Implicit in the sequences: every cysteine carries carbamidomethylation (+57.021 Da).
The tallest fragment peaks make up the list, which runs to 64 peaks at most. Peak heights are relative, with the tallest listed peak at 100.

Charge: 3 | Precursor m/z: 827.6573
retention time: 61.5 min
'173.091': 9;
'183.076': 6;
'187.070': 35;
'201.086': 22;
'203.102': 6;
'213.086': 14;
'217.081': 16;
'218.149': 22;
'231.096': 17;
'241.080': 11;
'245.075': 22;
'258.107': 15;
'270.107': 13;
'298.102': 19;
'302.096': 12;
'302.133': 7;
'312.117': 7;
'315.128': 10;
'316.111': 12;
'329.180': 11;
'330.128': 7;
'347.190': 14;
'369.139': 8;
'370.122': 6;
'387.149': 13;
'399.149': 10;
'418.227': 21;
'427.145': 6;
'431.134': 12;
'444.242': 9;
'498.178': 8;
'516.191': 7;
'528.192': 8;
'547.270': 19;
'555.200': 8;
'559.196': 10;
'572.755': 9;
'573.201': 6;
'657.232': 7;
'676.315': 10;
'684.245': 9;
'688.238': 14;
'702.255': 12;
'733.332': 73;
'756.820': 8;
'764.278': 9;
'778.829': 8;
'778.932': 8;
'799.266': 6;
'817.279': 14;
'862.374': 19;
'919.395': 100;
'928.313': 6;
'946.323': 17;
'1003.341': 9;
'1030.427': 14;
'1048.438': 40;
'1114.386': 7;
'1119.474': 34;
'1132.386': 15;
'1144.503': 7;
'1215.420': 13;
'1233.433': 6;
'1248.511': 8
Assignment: DEGEQEEEGETEAEGEGEEAEAK
Probability correct: 0.99
Next best: n/a
Modified residues: none
Calculated monoisotopic mass: 2479.9470 Da
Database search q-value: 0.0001
Protein match: Neurofilament medium polypeptide (Nefm, P12839)
Position in protein: 554-576
Measured neutral mass: 2479.950 Da
Order not fixed by the main ion series: D1-E2, A22-K23
Fragment annotation:
'173.091': 9 int(EA-CO);
'183.076': 6 int(EA-H2O);
'187.070': 35 int(EG);
'201.086': 22 int(EA);
'203.102': 6 int(ET-CO);
'213.086': 14 int(ET-H2O);
'217.081': 16 a2;
'218.149': 22 y2;
'231.096': 17 int(ET);
'241.080': 11 ?;
'245.075': 22 b2;
'258.107': 15 int(EQ);
'270.107': 13 ?;
'298.102': 19 int(EGE-H2O);
'302.096': 12 b3;
'302.133': 7 int(TEA);
'312.117': 7 int(EAE-H2O);
'315.128': 10 int(GEQ);
'316.111': 12 int(EGE);
'329.180': 11 y3-H2O;
'330.128': 7 int(EAE);
'347.190': 14 y3;
'369.139': 8 int(EQE-H2O);
'370.122': 6 ?;
'387.149': 13 int(EQE);
'399.149': 10 ?;
'418.227': 21 y4;
'427.145': 6 ?;
'431.134': 12 b4;
'444.242': 9 ?;
'498.178': 8 ?;
'516.191': 7 int(EQEE);
'528.192': 8 ?;
'547.270': 19 y5;
'555.200': 8 ?;
'559.196': 10 b5;
'572.755': 9 ?;
'573.201': 6 ?;
'657.232': 7 ?;
'676.315': 10 y6;
'684.245': 9 ?;
'688.238': 14 b6;
'702.255': 12 ?;
'733.332': 73 y7;
'756.820': 8 ?;
'764.278': 9 ?;
'778.829': 8 ?;
'778.932': 8 ?;
'799.266': 6 b7-H2O;
'817.279': 14 b7;
'862.374': 19 y8;
'919.395': 100 y9;
'928.313': 6 b8-H2O;
'946.323': 17 b8;
'1003.341': 9 b9;
'1030.427': 14 y10-H2O;
'1048.438': 40 y10;
'1114.386': 7 ?;
'1119.474': 34 y11;
'1132.386': 15 b10;
'1144.503': 7 ?;
'1215.420': 13 b11-H2O;
'1233.433': 6 b11;
'1248.511': 8 y12

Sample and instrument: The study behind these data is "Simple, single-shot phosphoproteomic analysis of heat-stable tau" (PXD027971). Species listed for the study: Macaca mulatta and Rattus norvegicus. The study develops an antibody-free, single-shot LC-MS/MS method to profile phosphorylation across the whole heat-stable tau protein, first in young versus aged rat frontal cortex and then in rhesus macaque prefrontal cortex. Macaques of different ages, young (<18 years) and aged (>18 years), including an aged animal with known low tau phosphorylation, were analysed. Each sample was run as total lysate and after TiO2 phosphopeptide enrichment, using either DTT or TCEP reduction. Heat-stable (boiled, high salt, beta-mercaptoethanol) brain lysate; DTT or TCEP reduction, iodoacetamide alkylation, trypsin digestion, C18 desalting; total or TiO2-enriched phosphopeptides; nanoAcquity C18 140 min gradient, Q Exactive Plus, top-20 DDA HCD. Proteins were subjected to digestion with trypsin.